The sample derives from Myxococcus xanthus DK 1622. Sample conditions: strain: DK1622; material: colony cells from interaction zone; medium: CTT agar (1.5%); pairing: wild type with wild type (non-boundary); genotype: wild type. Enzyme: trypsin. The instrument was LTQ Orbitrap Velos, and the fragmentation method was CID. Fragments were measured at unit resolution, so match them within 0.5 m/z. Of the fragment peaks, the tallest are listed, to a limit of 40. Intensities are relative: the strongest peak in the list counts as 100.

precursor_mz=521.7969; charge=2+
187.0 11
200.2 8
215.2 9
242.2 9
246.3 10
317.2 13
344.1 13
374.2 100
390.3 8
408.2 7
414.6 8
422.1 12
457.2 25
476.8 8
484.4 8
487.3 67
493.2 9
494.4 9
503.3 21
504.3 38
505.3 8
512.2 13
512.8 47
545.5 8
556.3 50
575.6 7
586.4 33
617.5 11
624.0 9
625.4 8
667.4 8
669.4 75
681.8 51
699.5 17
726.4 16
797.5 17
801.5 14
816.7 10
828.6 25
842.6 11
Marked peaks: y2 +AR = 246.3; y3 +A = 317.2; y4 +G = 374.2; y5 +L = 487.3; y6 +V = 586.4; y7 +L = 699.5; y8 +E = 828.6; b2 +DV = 215.2; b3 +E = 344.1; b4 +L = 457.2; b5 +V = 556.3; b6 +L = 669.4; b7 +G = 726.4; b8 +A = 797.5; a2 = 187.0; p-H2O(2+) = 512.8
First choice: DVELVLGAAR
Chance of being right: 99%
PTMs: none | Calculated mass: 1041.5819 Da | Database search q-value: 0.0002 | Species: Myxococcus xanthus | Neutral mass: 1041.579 Da